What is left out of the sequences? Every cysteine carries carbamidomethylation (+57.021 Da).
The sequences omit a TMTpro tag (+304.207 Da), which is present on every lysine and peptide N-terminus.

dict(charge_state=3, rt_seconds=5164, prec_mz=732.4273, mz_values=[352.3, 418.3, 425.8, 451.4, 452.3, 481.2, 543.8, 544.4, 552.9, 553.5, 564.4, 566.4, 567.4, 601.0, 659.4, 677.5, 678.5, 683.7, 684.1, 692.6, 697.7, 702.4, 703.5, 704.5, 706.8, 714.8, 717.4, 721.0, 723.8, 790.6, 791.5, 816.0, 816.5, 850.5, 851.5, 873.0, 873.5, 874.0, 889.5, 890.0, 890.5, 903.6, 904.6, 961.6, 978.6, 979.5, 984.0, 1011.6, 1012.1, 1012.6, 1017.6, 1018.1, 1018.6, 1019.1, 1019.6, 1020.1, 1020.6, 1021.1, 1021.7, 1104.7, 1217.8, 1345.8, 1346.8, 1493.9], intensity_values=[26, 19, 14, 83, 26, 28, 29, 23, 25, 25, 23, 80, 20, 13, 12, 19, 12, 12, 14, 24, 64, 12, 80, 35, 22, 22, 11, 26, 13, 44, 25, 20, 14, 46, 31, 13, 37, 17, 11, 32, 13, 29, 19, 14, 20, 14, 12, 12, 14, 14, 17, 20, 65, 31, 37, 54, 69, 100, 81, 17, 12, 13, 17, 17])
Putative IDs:
- ITGTLINSLQFHDK, probability 0.99
Mods: only the fixed ones
Molecular formula: C87[13C]14H165N21[15N]4O28
Theoretical neutral mass: 2194.2607 Da
Explained intensity: 45%
Bond coverage: 11 of 13
Protein's organism: Streptomyces formicae
Precursor neutral mass: 2194.260 Da
Stretches of unproven order: T2-T4
Fragment assignments: 352.3 (y3(2+)); 418.3 (b1); 425.8 (y4(2+) or y8-18(3+)); 451.4 (y1); 452.3 (y1+i); 543.8 (b8-18(2+)); 552.9 (b8(2+)); 566.4 (y2); 567.4 (y2+i); 659.4 (b4-18); 677.5 (b4); 703.5 (y3 or y9(2+)); 790.6 (b5); 791.5 (b5+i); 816.0 (b12(2+)); 850.5 (y4); 851.5 (y4+i); 873.5 (b13(2+)); 890.0 (y13(2+)); 903.6 (b6); 904.6 (b6+i); 961.6 (y5-17); 978.6 (y5); 979.5 (y5+i); 1017.6 (b7); 1104.7 (b8); 1217.8 (b9); 1345.8 (b10)

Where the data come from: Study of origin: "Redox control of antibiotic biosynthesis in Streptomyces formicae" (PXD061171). Derived from Streptomyces formicae. Recorded for this sample: material: whole-cell biomass; medium: SFM agar; time: 5 days growth. Proteins were subjected to digestion with trypsin. For these measurements the instrument was Orbitrap Eclipse and fragmentation was done by CID. The fragment scans are low resolution (about ±0.5 m/z).